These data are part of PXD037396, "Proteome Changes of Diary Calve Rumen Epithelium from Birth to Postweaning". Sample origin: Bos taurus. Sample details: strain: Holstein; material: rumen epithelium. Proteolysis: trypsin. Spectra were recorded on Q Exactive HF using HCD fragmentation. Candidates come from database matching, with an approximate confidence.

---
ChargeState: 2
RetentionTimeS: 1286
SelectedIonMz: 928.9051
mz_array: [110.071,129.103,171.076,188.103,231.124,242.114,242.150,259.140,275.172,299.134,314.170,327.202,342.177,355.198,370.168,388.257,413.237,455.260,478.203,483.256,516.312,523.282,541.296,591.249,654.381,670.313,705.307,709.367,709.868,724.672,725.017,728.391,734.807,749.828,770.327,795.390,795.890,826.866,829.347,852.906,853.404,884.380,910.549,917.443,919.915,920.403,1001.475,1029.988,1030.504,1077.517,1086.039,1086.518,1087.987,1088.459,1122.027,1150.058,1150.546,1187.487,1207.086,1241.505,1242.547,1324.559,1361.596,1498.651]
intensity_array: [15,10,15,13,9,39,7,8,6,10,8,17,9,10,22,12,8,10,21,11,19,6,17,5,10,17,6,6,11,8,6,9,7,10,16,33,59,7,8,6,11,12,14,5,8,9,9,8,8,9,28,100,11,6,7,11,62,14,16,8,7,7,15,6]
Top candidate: DDKHGGYEDAVHSGALDA
Assignment confidence: 90%
Chemical formula: C77H113N23O31
Explained intensity: 16%
Bonds covered: 8 of 17
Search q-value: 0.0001
Organism: Bos taurus
Measured neutral mass: 1855.796 Da
Residues whose order the peaks leave open: D1-K3, G5-V11, S13-G14
Peak annotations: {"110.071": "Imm-H", "478.203": "b4-H2O", "670.313": "y7", "734.807": "b14^2+", "749.828": "y15^2+", "770.327": "b15^2+", "826.866": "b16^2+", "884.380": "b17^2+", "1187.487": "b11", "1324.559": "b12", "1361.596": "y14", "1498.651": "y15"}